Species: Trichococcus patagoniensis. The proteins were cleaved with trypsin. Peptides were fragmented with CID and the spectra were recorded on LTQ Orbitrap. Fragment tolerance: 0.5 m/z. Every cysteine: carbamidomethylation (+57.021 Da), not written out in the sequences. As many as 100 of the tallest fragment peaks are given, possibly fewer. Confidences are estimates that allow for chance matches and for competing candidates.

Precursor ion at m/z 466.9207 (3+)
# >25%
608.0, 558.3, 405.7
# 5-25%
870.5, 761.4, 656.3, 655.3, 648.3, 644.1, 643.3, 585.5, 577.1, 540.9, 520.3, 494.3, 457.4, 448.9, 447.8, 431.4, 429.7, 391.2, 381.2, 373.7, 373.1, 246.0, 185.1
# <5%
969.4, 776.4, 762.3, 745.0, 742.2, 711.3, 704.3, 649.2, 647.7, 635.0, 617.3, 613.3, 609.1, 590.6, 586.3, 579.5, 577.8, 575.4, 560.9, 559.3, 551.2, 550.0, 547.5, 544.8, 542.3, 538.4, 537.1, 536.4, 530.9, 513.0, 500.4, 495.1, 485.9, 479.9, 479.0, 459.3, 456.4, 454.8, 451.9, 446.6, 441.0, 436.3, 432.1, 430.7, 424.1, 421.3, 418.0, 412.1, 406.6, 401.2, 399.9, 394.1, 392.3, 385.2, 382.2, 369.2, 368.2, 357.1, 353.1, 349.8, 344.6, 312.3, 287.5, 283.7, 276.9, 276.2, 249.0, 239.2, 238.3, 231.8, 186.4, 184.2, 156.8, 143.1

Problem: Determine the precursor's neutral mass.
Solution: 1397.740 Da [(m/z − 1.00728) × 3].

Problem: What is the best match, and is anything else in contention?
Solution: LAVQEGINRGDAR (99%)

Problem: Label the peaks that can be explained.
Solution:
y2	246.0
y8++	429.7
y9++	494.3
y10++	558.3
y11++	608.0
y11+++	405.7
y12++	643.3
b2	185.1
b4	412.1

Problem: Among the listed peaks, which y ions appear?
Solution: y2, y8, y9, y10, y11 and y12.

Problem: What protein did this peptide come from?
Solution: Trk system potassium uptake protein TrkH (C8U37_11843, A0A2T5IEH1), residues 108 to 120.